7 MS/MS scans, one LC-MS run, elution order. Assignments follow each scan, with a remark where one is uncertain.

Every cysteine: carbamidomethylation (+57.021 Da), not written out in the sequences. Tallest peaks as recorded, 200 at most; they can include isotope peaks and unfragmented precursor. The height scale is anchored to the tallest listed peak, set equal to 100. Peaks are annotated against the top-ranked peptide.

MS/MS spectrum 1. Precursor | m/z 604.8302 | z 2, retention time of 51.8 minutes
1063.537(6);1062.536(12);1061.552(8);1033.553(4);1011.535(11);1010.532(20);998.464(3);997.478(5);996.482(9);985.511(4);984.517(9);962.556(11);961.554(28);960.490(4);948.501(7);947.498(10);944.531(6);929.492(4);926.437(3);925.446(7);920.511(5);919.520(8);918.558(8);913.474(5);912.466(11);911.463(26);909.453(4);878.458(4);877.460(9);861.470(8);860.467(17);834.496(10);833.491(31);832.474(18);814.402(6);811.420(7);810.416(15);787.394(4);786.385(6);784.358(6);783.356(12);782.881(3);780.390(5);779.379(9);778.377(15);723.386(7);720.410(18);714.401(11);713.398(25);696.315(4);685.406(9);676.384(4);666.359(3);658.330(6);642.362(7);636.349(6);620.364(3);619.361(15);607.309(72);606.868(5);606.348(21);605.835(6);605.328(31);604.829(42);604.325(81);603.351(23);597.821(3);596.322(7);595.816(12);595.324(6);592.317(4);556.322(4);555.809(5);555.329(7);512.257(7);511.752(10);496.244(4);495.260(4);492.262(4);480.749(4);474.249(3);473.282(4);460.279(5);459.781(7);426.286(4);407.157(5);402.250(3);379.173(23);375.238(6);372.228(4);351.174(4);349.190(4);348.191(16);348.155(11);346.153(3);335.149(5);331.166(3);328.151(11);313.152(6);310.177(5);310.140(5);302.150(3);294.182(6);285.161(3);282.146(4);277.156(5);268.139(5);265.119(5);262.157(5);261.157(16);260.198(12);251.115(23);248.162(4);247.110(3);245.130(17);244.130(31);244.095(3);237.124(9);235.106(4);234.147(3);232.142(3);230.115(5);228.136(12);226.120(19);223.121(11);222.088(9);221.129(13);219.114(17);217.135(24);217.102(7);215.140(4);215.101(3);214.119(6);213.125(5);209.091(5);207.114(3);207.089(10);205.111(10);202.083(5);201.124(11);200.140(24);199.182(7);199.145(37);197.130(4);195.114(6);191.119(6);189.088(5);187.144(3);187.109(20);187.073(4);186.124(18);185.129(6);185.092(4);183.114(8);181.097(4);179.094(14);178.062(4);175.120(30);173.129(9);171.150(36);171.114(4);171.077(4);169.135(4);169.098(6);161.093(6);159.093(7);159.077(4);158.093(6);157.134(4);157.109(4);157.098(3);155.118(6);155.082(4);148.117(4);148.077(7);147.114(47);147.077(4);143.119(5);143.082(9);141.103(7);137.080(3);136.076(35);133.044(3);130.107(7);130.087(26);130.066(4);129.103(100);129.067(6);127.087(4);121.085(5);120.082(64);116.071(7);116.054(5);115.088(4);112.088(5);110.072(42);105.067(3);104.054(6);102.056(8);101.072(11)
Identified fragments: {"147.114": "y1", "261.157": "y2", "348.191": "y3", "495.260": "y4", "426.286": "b4", "555.329": "b5", "642.362": "b6", "713.398": "b7", "860.467": "b8", "947.498": "b9", "474.249": "b9++", "1061.552": "b10", "129.103": "y1-H2O", "130.087": "y1-NH3", "244.130": "y2-NH3", "331.166": "y3-NH3", "929.492": "b9-H2O", "685.406": "a7", "832.474": "a8", "1033.553": "a10", "595.324": "p-H2O++", "595.816": "p-NH3++", "604.325": "p++", "102.056": "imm(E)", "112.088": "imm(R-NH3)", "120.082": "imm(F)", "121.085": "imm(F) M+1", "130.107": "y1-H2O M+1", "148.117": "y1 M+1", "596.322": "p-NH3++ M+1", "604.829": "p++ M+1", "605.328": "p++ M+2", "605.835": "p++ M+3", "714.401": "b7 M+1", "861.470": "b8 M+1", "948.501": "b9 M+1"}
Rank 1: RGVLESAFSNK via the M+1 peak, confident, 99%
Explained intensity: 31%; Neutral mass: 1207.646 Da (M+1 peak)

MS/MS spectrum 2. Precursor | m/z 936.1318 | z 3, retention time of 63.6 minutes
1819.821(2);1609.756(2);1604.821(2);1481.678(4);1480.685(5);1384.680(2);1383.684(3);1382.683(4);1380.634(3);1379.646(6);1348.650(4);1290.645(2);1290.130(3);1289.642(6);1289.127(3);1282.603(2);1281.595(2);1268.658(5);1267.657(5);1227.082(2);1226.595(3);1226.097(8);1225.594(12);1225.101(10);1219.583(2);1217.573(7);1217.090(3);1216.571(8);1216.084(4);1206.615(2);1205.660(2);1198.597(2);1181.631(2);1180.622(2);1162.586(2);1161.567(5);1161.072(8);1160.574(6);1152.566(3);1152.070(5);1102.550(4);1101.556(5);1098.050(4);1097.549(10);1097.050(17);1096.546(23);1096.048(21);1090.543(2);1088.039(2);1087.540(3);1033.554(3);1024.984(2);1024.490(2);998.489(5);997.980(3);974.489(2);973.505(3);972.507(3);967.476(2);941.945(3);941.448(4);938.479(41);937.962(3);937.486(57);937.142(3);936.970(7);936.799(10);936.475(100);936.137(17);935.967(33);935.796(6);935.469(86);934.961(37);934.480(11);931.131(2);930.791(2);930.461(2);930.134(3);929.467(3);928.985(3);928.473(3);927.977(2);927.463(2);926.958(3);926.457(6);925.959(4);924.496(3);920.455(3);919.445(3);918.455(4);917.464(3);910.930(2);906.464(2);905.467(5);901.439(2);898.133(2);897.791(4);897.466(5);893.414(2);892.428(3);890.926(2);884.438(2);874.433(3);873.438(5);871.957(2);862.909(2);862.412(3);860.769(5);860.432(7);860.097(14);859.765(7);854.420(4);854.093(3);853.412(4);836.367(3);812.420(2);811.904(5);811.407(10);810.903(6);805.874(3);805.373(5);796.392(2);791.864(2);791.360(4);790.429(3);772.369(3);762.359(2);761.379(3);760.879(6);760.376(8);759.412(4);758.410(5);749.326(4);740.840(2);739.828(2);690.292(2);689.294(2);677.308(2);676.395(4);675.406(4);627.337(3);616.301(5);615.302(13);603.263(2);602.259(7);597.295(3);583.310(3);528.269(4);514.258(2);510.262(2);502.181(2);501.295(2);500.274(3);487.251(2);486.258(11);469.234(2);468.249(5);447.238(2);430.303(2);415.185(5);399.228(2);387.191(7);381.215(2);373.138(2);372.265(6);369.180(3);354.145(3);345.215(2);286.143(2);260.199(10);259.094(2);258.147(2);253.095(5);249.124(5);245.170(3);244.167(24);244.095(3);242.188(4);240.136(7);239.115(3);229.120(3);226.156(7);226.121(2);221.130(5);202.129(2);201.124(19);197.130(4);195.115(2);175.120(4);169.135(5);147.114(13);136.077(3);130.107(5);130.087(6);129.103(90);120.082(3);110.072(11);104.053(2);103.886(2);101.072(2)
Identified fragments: {"147.114": "y1", "244.167": "y2", "372.265": "y3", "758.410": "y6", "873.438": "y7", "972.507": "y8", "1101.556": "y9", "1216.571": "y10", "1379.646": "y11", "1480.685": "y12", "740.840": "y12++", "862.412": "y14++", "890.926": "y15++", "941.448": "y16++", "997.980": "y17++", "1096.048": "y19++", "1160.574": "y20++", "1225.101": "y21++", "1289.127": "y22++", "859.765": "y22+++", "229.120": "b2", "486.258": "b4", "615.302": "b5", "811.407": "b7", "924.496": "b8", "917.464": "b16++", "1024.490": "b18++", "1281.595": "b22++", "129.103": "y1-H2O", "130.087": "y1-NH3", "226.156": "y2-H2O", "796.392": "y13-NH3++", "853.412": "y14-H2O++", "1087.540": "y19-NH3++", "1152.070": "y20-NH3++", "1216.084": "y21-H2O++", "468.249": "b4-H2O", "469.234": "b4-NH3", "597.295": "b5-H2O", "201.124": "a2", "930.134": "p-NH3+++", "935.796": "p+++", "369.180": "internal-KEE-H2O", "373.138": "internal-DQE", "387.191": "internal-KEE", "500.274": "internal-IKEE", "502.181": "internal-DQEE", "583.310": "internal-PVLTGD", "101.072": "imm(Q)", "136.077": "imm(Y)", "130.107": "y1-H2O M+1", "202.129": "a2 M+1", "245.170": "y2 M+1", "616.301": "b5 M+1", "759.412": "y6 M+1", "860.097": "y22+++ M+1", "860.432": "y22+++ M+2", "860.769": "y22+++ M+3", "862.909": "y14++ M+1", "930.461": "p-NH3+++ M+1", "930.791": "p-NH3+++ M+2", "931.131": "p-NH3+++ M+3", "936.137": "p+++ M+1", "941.945": "y16++ M+1", "973.505": "y8 M+1", "998.489": "y17++ M+1", "1024.984": "b18++ M+1", "1088.039": "y19-NH3++ M+1", "1096.546": "y19++ M+1", "1097.050": "y19++ M+2", "1097.549": "y19++ M+3", "1102.550": "y9 M+1", "1152.566": "y20-NH3++ M+1", "1161.072": "y20++ M+1", "1161.567": "y20++ M+2", "1217.573": "y10 M+1", "1225.594": "y21++ M+1", "1226.097": "y21++ M+2", "1226.595": "y21++ M+3", "1481.678": "y12 M+1"}
Rank 1: DIKEEPVLTGDKTYDEVDQEEKPK via the M+1 peak, confident, 99%
Explained intensity: 43%; Neutral mass: 2805.374 Da (M+1 peak)

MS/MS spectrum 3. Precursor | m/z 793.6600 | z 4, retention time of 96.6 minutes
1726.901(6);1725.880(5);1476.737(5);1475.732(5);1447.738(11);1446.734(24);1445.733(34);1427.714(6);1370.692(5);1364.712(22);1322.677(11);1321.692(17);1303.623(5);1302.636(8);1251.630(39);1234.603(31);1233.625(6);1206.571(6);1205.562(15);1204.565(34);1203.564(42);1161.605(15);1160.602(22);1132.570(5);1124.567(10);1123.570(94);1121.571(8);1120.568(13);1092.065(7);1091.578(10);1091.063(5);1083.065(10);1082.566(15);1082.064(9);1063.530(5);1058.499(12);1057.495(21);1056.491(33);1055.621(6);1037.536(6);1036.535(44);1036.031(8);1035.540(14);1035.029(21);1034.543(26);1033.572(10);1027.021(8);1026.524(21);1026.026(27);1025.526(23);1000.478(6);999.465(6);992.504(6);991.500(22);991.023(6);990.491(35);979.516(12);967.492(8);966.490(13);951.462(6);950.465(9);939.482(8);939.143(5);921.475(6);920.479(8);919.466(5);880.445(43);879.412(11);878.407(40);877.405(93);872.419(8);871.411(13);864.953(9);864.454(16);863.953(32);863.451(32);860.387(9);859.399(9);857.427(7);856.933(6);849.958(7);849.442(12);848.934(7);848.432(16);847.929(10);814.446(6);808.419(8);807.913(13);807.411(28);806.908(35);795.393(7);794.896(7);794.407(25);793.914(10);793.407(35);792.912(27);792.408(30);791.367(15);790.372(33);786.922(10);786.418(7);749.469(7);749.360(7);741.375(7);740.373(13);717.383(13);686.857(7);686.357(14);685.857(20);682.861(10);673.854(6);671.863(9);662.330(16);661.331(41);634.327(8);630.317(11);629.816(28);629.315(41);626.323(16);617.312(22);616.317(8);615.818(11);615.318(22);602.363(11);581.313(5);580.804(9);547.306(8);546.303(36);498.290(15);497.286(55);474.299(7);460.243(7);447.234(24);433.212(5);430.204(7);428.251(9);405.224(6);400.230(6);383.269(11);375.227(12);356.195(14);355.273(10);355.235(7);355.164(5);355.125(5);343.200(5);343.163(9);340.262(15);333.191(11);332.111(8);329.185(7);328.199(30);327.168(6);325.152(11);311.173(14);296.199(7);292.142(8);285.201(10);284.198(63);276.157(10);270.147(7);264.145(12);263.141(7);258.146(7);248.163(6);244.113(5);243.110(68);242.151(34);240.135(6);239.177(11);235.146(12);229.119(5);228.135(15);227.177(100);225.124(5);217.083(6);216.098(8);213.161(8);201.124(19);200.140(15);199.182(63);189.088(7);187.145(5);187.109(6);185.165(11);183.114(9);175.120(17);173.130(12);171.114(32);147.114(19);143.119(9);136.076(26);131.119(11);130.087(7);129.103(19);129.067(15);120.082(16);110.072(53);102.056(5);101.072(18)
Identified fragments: {"175.120": "y1", "333.191": "y3", "447.234": "y4", "546.303": "y5", "661.331": "y6", "790.372": "y7", "877.405": "y8", "990.491": "y9", "1445.733": "y14", "939.143": "y26+++", "129.067": "b2", "243.110": "b3", "356.195": "b4", "806.908": "b15++", "863.451": "b16++", "1091.063": "b21++", "430.204": "y4-NH3", "859.399": "y8-H2O", "860.387": "y8-NH3", "1427.714": "y14-H2O", "1025.526": "b20-H2O++", "1082.064": "b21-H2O++", "1082.566": "b21-NH3++", "101.072": "a2", "328.199": "a4", "793.407": "p++++", "292.142": "internal-PGH", "311.173": "internal-VNP", "332.111": "internal-SED", "343.163": "internal-PSAS", "405.224": "internal-PGHI", "102.056": "imm(E)", "110.072": "imm(H)", "244.113": "b3 M+1", "547.306": "y5 M+1", "662.330": "y6 M+1", "807.411": "b15++ M+1", "807.913": "b15++ M+2", "808.419": "b15++ M+3", "863.953": "b16++ M+1", "864.454": "b16++ M+2", "864.953": "b16++ M+3", "878.407": "y8 M+1", "879.412": "y8 M+2", "939.482": "y26+++ M+1", "991.500": "y9 M+1", "992.504": "y9 M+2", "1026.026": "b20-H2O++ M+1", "1026.524": "b20-H2O++ M+2", "1027.021": "b20-H2O++ M+3", "1083.065": "b21-NH3++ M+1", "1446.734": "y14 M+1", "1447.738": "y14 M+2"}
Rank 1: AGNIPERPCIVNPGHIPSASILSEDVNGTR via the M+1 peak, confident, 99%
Explained intensity: 34%; Neutral mass: 3170.611 Da (M+1 peak)

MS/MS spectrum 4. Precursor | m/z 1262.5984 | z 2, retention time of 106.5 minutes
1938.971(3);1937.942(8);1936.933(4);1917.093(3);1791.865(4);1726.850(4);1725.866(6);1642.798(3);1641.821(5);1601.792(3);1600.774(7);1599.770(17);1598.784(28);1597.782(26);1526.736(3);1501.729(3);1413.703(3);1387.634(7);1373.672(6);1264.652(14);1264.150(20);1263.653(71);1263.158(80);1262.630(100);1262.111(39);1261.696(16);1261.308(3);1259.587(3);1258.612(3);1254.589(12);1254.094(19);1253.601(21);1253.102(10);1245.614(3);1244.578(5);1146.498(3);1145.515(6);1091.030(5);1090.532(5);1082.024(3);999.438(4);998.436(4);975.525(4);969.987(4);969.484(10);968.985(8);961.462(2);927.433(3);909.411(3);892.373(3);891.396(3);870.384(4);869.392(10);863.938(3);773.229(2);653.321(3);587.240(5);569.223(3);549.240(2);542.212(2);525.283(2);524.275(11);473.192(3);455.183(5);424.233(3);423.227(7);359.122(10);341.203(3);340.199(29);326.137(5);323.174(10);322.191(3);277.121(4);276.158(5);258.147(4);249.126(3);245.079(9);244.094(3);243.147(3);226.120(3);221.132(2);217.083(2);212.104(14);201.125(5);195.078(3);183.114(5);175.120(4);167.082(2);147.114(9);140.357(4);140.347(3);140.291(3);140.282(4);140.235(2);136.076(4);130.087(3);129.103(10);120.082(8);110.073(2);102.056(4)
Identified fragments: {"147.114": "y1", "276.158": "y2", "423.227": "y3", "524.275": "y4", "653.321": "y5", "869.392": "y7", "998.436": "y8", "1145.515": "y9", "1258.612": "y10", "1387.634": "y11", "1597.782": "y13", "1725.866": "y14", "968.985": "y16++", "1090.532": "y18++", "473.192": "b4", "587.240": "b5", "129.103": "y1-H2O", "130.087": "y1-NH3", "258.147": "y2-H2O", "1082.024": "y18-NH3++", "326.137": "b3-H2O", "455.183": "b4-H2O", "569.223": "b5-H2O", "909.411": "b8-NH3", "927.433": "b16-NH3++", "102.056": "a1", "201.125": "a2", "1253.102": "p-H2O++", "1253.601": "p-NH3++", "212.104": "internal-NP", "217.083": "internal-ES", "221.132": "internal-TF-CO", "243.147": "internal-NK", "244.094": "internal-EN", "245.079": "internal-DE", "249.126": "internal-TF", "277.121": "internal-FE", "340.199": "internal-PNK", "359.122": "internal-DEN", "120.082": "imm(F)", "341.203": "internal-PNK M+1", "424.233": "y3 M+1", "525.283": "y4 M+1", "969.484": "y16++ M+1", "969.987": "y16++ M+2", "999.438": "y8 M+1", "1091.030": "y18++ M+1", "1254.094": "p-NH3++ M+1", "1254.589": "p-NH3++ M+2", "1598.784": "y13 M+1"}
Rank 1: EVDENPNKPIELFESEETFEK via the M+1 peak, confident, 98%
Explained intensity: 42%; Neutral mass: 2523.182 Da (M+1 peak)

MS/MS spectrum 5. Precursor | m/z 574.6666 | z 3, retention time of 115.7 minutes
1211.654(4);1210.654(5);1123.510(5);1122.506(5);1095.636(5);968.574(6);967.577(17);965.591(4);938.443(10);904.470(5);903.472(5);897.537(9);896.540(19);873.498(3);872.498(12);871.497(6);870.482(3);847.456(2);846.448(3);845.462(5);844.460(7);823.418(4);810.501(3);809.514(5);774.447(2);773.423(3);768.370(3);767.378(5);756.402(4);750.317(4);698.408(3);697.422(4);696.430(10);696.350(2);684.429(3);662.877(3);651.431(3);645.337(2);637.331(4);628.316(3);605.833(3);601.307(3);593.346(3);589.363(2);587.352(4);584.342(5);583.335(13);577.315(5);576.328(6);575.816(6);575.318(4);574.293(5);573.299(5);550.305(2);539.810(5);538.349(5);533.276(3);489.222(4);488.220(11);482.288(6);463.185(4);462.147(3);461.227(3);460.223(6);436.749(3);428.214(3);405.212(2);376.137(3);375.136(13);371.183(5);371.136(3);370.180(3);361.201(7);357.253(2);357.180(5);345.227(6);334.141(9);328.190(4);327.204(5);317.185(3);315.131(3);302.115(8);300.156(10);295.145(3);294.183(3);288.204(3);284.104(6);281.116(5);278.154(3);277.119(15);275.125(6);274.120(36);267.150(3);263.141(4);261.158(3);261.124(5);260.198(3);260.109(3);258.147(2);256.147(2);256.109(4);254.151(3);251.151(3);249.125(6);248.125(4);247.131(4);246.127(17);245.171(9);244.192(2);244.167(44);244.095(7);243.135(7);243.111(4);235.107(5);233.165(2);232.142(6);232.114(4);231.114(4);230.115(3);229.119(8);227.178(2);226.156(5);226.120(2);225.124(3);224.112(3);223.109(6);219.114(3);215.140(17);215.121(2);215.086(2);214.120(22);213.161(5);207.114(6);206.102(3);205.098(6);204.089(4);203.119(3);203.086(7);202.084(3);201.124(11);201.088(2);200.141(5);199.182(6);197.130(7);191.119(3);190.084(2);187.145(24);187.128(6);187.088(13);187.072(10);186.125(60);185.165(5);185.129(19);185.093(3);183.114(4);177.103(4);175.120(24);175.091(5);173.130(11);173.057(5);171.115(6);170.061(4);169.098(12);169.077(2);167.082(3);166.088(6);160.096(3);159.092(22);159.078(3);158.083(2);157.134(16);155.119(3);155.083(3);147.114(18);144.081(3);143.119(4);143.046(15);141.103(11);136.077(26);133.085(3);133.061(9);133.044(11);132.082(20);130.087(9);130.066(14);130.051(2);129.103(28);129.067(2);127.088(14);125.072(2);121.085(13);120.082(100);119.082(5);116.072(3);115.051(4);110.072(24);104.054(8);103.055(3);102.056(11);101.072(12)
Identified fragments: {"175.120": "y1", "232.142": "y2", "345.227": "y3", "482.288": "y4", "583.335": "y5", "809.514": "y7", "896.540": "y8", "967.577": "y9", "1095.636": "y10", "1210.654": "y11", "605.833": "y11++", "214.120": "b2", "327.204": "b3", "539.810": "y10-NH3++", "186.125": "a2", "101.072": "imm(Q)", "110.072": "imm(H)", "187.128": "a2 M+1", "215.121": "b2 M+1", "584.342": "y5 M+1", "897.537": "y8 M+1", "968.574": "y9 M+1", "1211.654": "y11 M+1"}
Rank 1: NVIALDQASILTHLGR via the M+1 peak, confident, 99%
Explained intensity: 18%; Neutral mass: 1720.978 Da (M+1 peak)

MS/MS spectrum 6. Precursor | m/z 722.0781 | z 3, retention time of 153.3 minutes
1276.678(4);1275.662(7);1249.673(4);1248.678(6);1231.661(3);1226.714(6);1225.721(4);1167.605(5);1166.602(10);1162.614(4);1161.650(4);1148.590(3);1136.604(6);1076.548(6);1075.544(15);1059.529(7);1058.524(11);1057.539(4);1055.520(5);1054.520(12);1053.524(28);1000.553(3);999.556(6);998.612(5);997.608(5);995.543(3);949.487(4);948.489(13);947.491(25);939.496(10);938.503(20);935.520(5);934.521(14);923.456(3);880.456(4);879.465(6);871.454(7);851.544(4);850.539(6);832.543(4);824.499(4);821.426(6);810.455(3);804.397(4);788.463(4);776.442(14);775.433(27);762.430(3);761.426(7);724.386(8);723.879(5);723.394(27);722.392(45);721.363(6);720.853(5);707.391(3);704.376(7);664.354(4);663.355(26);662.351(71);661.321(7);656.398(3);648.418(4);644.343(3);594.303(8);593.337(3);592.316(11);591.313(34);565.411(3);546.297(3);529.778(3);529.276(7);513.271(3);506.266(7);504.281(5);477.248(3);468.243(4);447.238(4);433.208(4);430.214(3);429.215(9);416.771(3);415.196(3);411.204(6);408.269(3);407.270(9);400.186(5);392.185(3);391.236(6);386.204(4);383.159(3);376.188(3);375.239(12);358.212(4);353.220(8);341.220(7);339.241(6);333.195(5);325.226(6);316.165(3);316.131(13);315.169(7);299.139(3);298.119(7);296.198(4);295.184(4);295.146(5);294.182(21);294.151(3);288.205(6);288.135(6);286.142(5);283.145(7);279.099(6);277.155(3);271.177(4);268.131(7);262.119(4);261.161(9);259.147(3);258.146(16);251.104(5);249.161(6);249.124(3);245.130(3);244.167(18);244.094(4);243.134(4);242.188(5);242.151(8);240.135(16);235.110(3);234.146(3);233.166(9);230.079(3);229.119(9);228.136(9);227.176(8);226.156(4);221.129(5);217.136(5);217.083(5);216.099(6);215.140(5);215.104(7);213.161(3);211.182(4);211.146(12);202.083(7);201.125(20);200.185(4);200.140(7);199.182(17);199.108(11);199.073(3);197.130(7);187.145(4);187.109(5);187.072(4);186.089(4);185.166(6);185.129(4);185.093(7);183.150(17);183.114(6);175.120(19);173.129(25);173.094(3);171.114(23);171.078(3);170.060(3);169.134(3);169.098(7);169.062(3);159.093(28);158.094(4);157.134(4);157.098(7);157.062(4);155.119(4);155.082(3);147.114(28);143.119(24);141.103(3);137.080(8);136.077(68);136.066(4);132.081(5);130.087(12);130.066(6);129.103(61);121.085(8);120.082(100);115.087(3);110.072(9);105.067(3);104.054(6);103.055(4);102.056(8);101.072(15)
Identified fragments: {"175.120": "y1", "288.205": "y2", "375.239": "y3", "504.281": "y4", "591.313": "y5", "662.351": "y6", "775.433": "y7", "938.503": "y8", "1053.524": "y9", "1166.602": "y10", "227.176": "b2", "565.411": "b5", "850.539": "b8", "997.608": "b9", "1225.721": "b11", "158.094": "y1-NH3", "271.177": "y2-NH3", "358.212": "y3-NH3", "644.343": "y6-H2O", "1148.590": "y10-H2O", "169.134": "b3-H2O++", "832.543": "b8-H2O", "416.771": "b8-H2O++", "199.182": "a2", "268.131": "internal-PST-H2O", "286.142": "internal-PST", "339.241": "internal-IKP", "376.188": "internal-FLD", "392.185": "internal-LDY", "433.208": "internal-PSTF", "546.297": "internal-PSTFL", "661.321": "internal-PSTFLD", "102.056": "imm(E)", "120.082": "imm(F)", "136.077": "imm(Y)", "121.085": "imm(F) M+1", "137.080": "imm(Y) M+1", "200.185": "a2 M+1", "592.316": "y5 M+1", "663.355": "y6 M+1", "664.354": "y6 M+2", "776.442": "y7 M+1", "851.544": "b8 M+1", "998.612": "b9 M+1", "1054.520": "y9 M+1", "1055.520": "y9 M+2", "1167.605": "y10 M+1", "1226.714": "b11 M+1"}
Rank 1: IIKPLPSTFLDYLASESIR via the M+1 peak, confident, 99%
Explained intensity: 35%; Neutral mass: 2163.212 Da (M+1 peak)

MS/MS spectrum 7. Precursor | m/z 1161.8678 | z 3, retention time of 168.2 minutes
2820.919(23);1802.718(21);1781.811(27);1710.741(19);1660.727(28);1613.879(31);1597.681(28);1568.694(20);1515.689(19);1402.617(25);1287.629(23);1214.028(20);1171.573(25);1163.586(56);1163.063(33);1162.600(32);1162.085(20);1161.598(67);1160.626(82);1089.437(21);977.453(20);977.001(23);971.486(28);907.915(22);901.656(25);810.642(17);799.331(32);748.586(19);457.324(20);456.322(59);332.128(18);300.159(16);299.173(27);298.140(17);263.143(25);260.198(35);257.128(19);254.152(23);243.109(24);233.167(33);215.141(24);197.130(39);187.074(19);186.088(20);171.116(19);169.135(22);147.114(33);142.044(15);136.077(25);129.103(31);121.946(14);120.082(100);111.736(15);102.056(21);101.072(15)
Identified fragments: {"147.114": "y1", "260.198": "y2", "456.322": "y4", "971.486": "y9", "1171.573": "y11", "186.088": "b2", "257.128": "b3", "1597.681": "b16", "1710.741": "b17", "129.103": "y1-H2O", "298.140": "internal-EAP", "102.056": "imm(E)", "120.082": "imm(F)", "457.324": "y4 M+1"}
Rank 1: NAAN(+0.98)GGFNTNSNFADTILGAMNDAEAEDEAPVLK via the M+1 peak, tentative, 50%; or NAANGGFN(+0.98)TNSNFADTILGAMNDAEAEDEAPVLK via the M+1 peak, doubtful, 10%; or NAANGGFNTN(+0.98)SNFADTILGAMNDAEAEDEAPVLK via the M+1 peak, doubtful, 10%; or NAANGGFNTNSN(+0.98)FADTILGAMNDAEAEDEAPVLK via the M+1 peak, doubtful, 10%
Neutral mass: 3482.582 Da (M+1 peak)

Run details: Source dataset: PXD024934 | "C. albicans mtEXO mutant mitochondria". The sample was sourced from Candida albicans. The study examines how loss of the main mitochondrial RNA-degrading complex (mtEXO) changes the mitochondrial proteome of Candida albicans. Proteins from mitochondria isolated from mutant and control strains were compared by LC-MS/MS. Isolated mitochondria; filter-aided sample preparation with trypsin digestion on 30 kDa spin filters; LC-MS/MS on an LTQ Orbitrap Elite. The sample: material: isolated mitochondria; extract: FASP trypsin digest. Proteolysis: trypsin. For these measurements the instrument was LTQ Orbitrap Elite and fragmentation was done by HCD.